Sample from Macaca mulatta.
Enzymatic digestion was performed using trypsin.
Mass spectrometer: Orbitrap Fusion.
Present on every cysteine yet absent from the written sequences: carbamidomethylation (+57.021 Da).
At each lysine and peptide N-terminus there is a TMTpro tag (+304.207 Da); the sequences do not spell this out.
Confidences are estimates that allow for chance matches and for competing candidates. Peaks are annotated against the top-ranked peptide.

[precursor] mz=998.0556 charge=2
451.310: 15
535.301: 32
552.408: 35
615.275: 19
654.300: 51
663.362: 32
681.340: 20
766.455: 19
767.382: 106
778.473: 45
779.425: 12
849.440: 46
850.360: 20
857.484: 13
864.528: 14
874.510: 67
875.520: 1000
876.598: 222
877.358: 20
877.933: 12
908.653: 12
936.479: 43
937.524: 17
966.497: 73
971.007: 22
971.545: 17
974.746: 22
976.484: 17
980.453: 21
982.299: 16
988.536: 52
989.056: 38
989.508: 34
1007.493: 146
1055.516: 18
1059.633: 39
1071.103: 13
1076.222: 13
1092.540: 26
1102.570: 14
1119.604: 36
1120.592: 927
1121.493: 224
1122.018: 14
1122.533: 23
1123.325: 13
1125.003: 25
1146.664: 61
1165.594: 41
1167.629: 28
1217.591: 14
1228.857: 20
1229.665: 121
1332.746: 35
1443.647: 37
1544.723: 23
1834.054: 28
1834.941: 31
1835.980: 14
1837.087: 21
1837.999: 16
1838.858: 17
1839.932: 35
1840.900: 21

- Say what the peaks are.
  451.310 -> y1 +K, 778.473 -> y4 +PET, 875.520 -> y5 +P, 1059.633 -> y7 +AL, 1146.664 -> y8 +S, 1332.746 -> y9 +W, 535.301 -> b2 +TE, 663.362 -> b3 +Q, 849.440 -> b4 +W, 936.479 -> b5 +S, 1007.493 -> b6 +A, 1120.592 -> b7 +L, 1102.570 -> b7-H2O, 989.056 -> parent-H2O++

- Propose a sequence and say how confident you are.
  TEQWSALPPETK
Assignment confidence: near certain, 99%
Also possible: none close

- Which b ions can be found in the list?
  b2, b3, b4, b5, b6 and b7.

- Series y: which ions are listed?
  y1, y4, y5, y7, y8 and y9.

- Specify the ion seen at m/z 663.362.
  The peak at m/z 663.362 is the ion b3, which here means the first 3 residues (TEQ), charge 1+.

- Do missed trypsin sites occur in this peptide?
  Zero missed sites.